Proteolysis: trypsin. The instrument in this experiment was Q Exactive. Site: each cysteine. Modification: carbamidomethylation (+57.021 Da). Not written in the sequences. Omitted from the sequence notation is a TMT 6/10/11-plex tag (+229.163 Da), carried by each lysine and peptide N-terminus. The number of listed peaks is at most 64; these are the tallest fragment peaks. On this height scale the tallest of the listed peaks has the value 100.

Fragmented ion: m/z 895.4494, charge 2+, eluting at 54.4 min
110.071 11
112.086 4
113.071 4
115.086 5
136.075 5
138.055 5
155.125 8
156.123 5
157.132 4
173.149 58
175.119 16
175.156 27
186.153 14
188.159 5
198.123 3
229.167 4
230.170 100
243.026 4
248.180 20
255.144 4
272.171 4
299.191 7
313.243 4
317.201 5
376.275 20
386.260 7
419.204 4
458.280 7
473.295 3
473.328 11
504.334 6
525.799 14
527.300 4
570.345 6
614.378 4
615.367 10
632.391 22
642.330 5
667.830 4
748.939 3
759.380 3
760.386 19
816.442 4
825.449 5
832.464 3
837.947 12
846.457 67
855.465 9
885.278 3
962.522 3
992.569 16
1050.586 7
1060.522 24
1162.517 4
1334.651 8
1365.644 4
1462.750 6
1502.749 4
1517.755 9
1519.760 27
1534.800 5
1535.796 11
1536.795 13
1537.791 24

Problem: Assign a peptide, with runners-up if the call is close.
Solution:
- S[Phospho]VEDRFDQQK	near certain

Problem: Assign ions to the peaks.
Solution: 376.275 [y(1)], 504.334 [y(2)], 632.391 [y(3)], 1050.586 [y(6)], 525.799 [y(6)++], 614.378 [y(3)-H2O], 615.367 [y(3)-NH3], 527.300 [b(3)-H3PO4], 642.330 [b(4)-H3PO4], 1060.522 [b(7)-H3PO4], 846.457 [p-H3PO4++], 419.204 [internal DRF], 112.086 [R-NH3 immonium], 230.170 [cleaved tag]

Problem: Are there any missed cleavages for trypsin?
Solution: 1 missed, following R5.

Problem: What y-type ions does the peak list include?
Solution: y1, y2, y3 and y6.